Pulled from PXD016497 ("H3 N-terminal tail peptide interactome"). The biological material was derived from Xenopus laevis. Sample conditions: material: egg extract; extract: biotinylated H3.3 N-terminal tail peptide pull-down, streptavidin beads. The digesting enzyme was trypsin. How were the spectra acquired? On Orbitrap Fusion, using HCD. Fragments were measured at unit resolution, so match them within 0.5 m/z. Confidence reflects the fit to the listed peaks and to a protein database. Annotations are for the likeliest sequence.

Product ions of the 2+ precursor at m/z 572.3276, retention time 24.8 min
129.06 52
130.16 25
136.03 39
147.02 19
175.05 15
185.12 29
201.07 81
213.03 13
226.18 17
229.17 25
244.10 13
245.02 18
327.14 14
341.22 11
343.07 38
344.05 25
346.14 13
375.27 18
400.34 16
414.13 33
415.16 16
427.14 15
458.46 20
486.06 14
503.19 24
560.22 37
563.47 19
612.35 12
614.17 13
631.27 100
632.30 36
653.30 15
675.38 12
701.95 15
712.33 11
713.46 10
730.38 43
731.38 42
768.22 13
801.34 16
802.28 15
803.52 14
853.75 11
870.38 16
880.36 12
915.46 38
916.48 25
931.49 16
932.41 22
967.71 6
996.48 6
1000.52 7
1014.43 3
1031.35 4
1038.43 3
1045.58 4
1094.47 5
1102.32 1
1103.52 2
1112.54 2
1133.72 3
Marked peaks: 129.06: y1-H2O, 147.02: y1, 201.07: a2, 229.17: b2, 343.07: b3, 414.13: b4, 458.46: y9++, 503.19: y4, 560.22: y5, 563.47: precursor-H2O++, 631.27: y6, 632.30: y6 iso1, 712.33: y7-H2O, 730.38: y7, 801.34: y8, 915.46: y9, 916.48: y9 iso1
Peptide call: DINAVAGSLRK
ID confidence: 99%
Modified residues: none; Elemental formula: C48H86N16O16; Calculated monoisotopic mass: 1142.6408 Da; Precursor mass error: -0.1 ppm; Bonds covered: 7 of 10; Observed mass: 1142.641 Da; Stretches of unproven order: D1-I2, S8-R10